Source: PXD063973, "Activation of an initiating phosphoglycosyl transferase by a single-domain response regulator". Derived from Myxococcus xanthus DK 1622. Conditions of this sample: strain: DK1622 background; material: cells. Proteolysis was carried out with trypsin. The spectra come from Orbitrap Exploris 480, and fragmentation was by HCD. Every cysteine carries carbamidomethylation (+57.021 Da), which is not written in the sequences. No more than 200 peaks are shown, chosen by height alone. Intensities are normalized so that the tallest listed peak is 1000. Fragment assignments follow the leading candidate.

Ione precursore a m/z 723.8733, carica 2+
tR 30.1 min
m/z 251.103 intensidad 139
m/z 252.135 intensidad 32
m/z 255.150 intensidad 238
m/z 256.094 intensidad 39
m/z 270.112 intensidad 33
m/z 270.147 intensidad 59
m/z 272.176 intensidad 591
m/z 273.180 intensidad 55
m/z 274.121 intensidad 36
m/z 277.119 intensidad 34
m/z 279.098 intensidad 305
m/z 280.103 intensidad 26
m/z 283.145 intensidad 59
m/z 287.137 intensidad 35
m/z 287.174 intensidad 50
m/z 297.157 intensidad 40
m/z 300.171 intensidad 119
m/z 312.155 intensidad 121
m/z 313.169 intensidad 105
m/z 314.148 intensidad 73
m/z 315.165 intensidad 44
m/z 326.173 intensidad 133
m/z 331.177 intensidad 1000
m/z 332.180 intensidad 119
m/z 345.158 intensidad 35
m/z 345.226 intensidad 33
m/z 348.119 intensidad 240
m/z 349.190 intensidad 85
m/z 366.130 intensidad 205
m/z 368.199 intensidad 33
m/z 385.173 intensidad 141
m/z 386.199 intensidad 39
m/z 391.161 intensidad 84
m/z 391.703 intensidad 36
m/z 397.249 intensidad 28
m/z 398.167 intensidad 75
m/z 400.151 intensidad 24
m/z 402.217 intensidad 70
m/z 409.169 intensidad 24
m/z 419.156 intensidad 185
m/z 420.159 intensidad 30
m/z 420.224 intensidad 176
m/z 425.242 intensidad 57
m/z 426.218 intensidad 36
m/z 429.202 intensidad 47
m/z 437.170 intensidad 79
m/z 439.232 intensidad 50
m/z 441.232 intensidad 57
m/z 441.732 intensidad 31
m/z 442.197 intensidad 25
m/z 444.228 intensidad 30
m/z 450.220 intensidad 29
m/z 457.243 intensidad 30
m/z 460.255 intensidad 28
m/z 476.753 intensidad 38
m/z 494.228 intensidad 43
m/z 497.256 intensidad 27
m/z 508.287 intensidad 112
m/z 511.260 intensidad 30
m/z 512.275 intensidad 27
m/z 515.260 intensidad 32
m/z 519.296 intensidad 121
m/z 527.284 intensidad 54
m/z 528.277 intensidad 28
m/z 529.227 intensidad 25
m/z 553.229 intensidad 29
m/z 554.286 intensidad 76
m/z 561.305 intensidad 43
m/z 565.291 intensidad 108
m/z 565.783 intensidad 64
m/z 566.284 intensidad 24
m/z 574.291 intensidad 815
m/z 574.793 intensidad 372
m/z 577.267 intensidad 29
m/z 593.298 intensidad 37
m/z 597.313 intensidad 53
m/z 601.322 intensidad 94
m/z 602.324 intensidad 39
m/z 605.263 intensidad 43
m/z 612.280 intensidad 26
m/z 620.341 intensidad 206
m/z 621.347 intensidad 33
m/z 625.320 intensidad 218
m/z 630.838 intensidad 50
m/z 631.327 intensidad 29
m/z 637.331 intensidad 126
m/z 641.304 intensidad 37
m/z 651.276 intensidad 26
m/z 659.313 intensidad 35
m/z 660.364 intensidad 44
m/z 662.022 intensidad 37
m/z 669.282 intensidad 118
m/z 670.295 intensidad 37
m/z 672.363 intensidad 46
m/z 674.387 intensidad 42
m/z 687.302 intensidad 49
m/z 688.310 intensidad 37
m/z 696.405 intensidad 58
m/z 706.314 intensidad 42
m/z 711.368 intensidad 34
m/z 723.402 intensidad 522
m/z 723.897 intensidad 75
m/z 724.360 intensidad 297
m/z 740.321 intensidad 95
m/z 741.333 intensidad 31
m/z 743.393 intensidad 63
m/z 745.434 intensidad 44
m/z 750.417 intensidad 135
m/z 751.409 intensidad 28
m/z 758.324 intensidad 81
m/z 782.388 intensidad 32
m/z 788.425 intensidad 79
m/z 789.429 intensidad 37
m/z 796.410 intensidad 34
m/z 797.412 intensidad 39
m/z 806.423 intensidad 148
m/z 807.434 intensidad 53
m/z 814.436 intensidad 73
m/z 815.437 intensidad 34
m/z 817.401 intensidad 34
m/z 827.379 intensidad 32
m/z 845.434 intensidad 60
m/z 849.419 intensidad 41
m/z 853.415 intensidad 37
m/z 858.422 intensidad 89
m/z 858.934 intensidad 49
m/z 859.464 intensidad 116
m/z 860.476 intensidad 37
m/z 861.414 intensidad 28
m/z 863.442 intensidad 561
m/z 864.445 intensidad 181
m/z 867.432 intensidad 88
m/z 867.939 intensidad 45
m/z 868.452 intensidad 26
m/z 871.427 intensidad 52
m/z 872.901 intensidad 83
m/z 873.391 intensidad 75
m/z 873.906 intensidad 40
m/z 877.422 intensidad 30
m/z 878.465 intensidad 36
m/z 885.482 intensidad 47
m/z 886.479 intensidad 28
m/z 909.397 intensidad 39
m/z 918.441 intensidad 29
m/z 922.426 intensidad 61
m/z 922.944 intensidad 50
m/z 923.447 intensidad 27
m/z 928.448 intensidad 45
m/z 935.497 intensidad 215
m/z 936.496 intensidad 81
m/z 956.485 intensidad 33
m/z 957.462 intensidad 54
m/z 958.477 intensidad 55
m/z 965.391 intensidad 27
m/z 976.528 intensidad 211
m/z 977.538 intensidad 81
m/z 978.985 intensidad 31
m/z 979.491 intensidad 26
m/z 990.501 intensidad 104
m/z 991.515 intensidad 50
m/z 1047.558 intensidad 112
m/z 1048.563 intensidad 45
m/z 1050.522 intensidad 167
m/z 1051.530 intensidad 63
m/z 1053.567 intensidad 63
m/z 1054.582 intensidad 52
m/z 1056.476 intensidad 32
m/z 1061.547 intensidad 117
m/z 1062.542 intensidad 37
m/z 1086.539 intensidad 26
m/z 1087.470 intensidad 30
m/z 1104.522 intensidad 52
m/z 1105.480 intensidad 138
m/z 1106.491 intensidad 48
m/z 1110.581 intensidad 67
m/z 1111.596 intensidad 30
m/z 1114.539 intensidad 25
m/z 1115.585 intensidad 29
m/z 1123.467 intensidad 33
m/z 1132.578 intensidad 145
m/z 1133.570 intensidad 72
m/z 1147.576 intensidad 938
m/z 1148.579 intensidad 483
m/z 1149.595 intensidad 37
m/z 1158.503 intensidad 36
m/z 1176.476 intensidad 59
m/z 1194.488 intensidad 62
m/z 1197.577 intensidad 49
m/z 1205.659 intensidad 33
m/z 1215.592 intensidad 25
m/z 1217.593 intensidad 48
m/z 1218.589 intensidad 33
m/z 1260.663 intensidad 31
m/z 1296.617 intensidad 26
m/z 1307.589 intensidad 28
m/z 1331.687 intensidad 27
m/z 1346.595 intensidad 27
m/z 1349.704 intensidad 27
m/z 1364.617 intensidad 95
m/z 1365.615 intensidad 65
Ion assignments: 272.18 a_2; 273.18 a_2 M+1; 300.17 b_2; 326.17 internal-LPD; 345.23 y_3; 398.17 internal-PDGQ; 508.29 y_4; 565.29 y_10-H2O²⁺; 565.78 y_10-NH3²⁺; 566.28 y_10-NH3²⁺ M+1; 574.29 y_10²⁺; 574.79 y_10²⁺ M+1; 630.84 y_11²⁺; 637.33 y_5; 750.42 y_6; 922.43 b_8-NH3; 935.50 y_8; 936.50 y_8 M+1; 1050.52 y_9; 1051.53 y_9 M+1; 1147.58 y_10; 1148.58 y_10 M+1; 1260.66 y_11
Likeliest peptide: WLPDGQLEYLGR [99%]
Modifications: none; Elemental formula: C67H99N17O19; Mass error: +1.2 ppm; Backbone bonds with an ion: 8 of 11; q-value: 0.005; Source protein: Non-ribosomal peptide synthase MxaA (MXAN_4525, Q1D3T0); Location: 913-924; Taxon: Myxococcus xanthus; Neutral mass: 1445.732 Da; Residues the ladder does not order: G5-Q6, L10-R12